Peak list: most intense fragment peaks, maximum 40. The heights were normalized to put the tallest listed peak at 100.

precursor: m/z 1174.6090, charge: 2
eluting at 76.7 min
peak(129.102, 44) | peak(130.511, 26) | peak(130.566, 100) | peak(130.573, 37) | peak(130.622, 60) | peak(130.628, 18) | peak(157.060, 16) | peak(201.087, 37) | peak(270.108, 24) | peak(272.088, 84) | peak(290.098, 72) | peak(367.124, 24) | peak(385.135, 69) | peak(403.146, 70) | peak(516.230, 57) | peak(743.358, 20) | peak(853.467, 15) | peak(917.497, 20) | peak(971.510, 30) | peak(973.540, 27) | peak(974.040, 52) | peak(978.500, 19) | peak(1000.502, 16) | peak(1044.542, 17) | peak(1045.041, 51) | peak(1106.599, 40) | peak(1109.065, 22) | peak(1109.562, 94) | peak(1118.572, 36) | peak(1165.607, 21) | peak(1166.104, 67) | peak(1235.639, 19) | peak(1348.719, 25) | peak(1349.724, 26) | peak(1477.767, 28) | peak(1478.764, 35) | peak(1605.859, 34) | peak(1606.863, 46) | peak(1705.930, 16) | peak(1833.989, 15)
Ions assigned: 978.500: y9, 1106.599: y10, 1235.639: y11, 1348.719: y12, 1477.767: y13, 1605.859: y14, 973.540: y17^2, 201.087: b2, 403.146: b4, 516.230: b5, 743.358: b7, 1000.502: b9, 1044.542: b19^2, 1109.065: b20^2, 1109.562: y20-17^2, 270.108: b3-18, 385.135: b4-18, 1165.607: precursor-18^2, 1166.104: precursor-17^2, 272.088: int(SSD-18), 290.098: int(SSD), 974.040: y17^2 13C, 1349.724: y12 13C, 1478.764: y13 13C, 1606.863: y14 13C
Peptide call: [+42.0106]-ASSDIQVKELEKRASGQAFEL [high, 99%]
Mods: acetylation on the N-terminus
Calculated monoisotopic mass: 2347.2020 Da
Precursor mass error: +0.6 ppm
Explained intensity: 67%
Backbone bonds with an ion: 11 of 20
Species: Homo sapiens
Residues the ladder does not order: A1-S2, S3-D4, Q6-V7, R13-F19

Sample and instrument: Taxonomy: Homo sapiens. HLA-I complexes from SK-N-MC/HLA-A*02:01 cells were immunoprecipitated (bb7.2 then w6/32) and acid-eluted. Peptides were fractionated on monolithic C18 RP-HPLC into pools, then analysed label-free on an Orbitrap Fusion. Note that the peptides were measured with no protease digestion. Fragment spectra were generated by HCD and measured on Orbitrap Fusion.